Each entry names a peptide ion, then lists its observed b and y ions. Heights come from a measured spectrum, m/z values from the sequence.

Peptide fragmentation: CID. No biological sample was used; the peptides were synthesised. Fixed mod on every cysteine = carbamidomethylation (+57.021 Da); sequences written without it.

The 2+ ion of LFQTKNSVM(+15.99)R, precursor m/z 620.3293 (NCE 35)
261.160 <20> "b2"
389.218 <30> "b3"
490.266 <70> "b4"
508.255 <30> "y4"
563.787 <100> "y9²⁺"
732.404 <20> "b6"
750.393 <60> "y6"
851.440 <100> "y7"
979.499 <40> "y8"

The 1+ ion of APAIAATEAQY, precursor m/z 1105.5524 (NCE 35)
353.218 <3> "b4"
381.177 <1> "y3"
424.255 <7> "b5"
495.293 <9> "b6"
596.340 <5> "b7"
611.267 <2> "y5"
682.304 <5> "y6"
725.383 <40> "b8"
753.341 <6> "y7"
796.420 <41> "b9"
866.425 <5> "y8"
924.479 <100> "b10"
937.463 <2> "y9"
1034.515 <3> "y10"

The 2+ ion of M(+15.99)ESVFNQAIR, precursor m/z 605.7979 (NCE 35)
175.119 <4> "y1"
277.085 <31> "b2"
288.203 <10> "y2"
359.240 <18> "y3"
364.117 <13> "b3"
374.709 <2> "y6²⁺"
424.243 <2> "y7²⁺"
463.186 <10> "b4"
467.759 <2> "y8²⁺"
487.299 <14> "y4"
532.280 <1> "y9²⁺"
601.342 <13> "y5"
724.297 <3> "b6"
748.410 <100> "y6"
847.478 <33> "y7"
852.356 <5> "b7"
923.393 <5> "b8"
934.510 <58> "y8"
1036.477 <9> "b9"
1063.553 <4> "y9"

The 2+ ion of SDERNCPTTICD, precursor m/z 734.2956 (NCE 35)
294.075 <42> "y2"
407.159 <10> "y3"
488.210 <3> "b4"
508.207 <6> "y4"
531.219 <3> "b9²⁺"
587.761 <13> "b10²⁺"
602.253 <11> "b5"
609.255 <2> "y5"
633.266 <5> "y10²⁺"
667.777 <30> "b11²⁺"
690.780 <2> "y11²⁺"
706.308 <30> "y6"
762.284 <32> "b6"
859.336 <2> "b7"
866.338 <5> "y7"
960.384 <17> "b8"
980.381 <4> "y8"
1061.432 <26> "b9"
1136.482 <3> "y9"
1174.516 <100> "b10"

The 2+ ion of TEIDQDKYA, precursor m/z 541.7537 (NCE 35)
231.098 <63> "b2"
253.118 <29> "y2"
312.653 <1> "y5²⁺"
344.182 <18> "b3"
370.167 <3> "y6²⁺"
381.213 <15> "y3"
415.698 <5> "b7²⁺"
426.709 <36> "y7²⁺"
459.209 <27> "b4"
491.230 <3> "y8²⁺"
496.240 <14> "y4"
497.230 <75> "b8²⁺"
587.267 <7> "b5"
624.299 <10> "y5"
702.294 <16> "b6"
739.326 <55> "y6"
830.389 <56> "b7"
852.410 <100> "y7"
993.452 <18> "b8"

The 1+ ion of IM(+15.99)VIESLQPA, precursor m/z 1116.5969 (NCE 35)
360.195 <1> "b3"
473.279 <2> "b4"
602.322 <4> "b5"
644.325 <1> "y6"
689.354 <4> "b6"
802.438 <25> "b7"
930.496 <100> "b8"
1003.513 <3> "y9"
1027.549 <4> "b9"

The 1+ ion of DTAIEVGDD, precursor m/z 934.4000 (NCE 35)
288.119 <2> "b3"
306.093 <1> "y3"
401.203 <9> "b4"
405.162 <6> "y4"
530.246 <39> "b5"
534.204 <22> "y5"
629.314 <91> "b6"
647.288 <7> "y6"
686.336 <32> "b7"
718.325 <6> "y7"
801.362 <100> "b8"
819.373 <6> "y8"

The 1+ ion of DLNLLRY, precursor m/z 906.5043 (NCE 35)
338.182 <5> "y2"
343.161 <21> "b3"
451.266 <6> "y3"
456.245 <33> "b4"
564.350 <7> "y4"
569.329 <6> "b5"
725.430 <100> "b6"
791.477 <2> "y6"

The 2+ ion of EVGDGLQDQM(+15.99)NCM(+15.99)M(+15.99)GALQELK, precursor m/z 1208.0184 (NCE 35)
389.239 <8> "y3"
517.298 <27> "y4"
571.272 <3> "b6"
630.382 <34> "y5"
699.331 <4> "b7"
701.419 <9> "y6"
758.441 <29> "y7"
801.343 <5> "y13²⁺"
814.358 <10> "b8"
858.857 <4> "y14²⁺"
905.476 <25> "y8"
922.886 <22> "y15²⁺"
942.416 <6> "b9"
979.428 <9> "y16²⁺"
1007.939 <59> "y17²⁺"
1052.511 <26> "y9"
1065.452 <10> "y18²⁺"
1089.452 <8> "b10"
1093.963 <100> "y19²⁺"
1143.497 <22> "y20²⁺"
1212.542 <2> "y10"
1326.585 <49> "y11"
1363.525 <4> "b12"
1473.620 <36> "y12"
1510.561 <4> "b13"
1601.679 <34> "y13"
1657.596 <8> "b14"
1714.618 <2> "b15"
1716.706 <47> "y14"
1785.655 <10> "b16"
1844.765 <10> "y15"
1898.739 <13> "b17"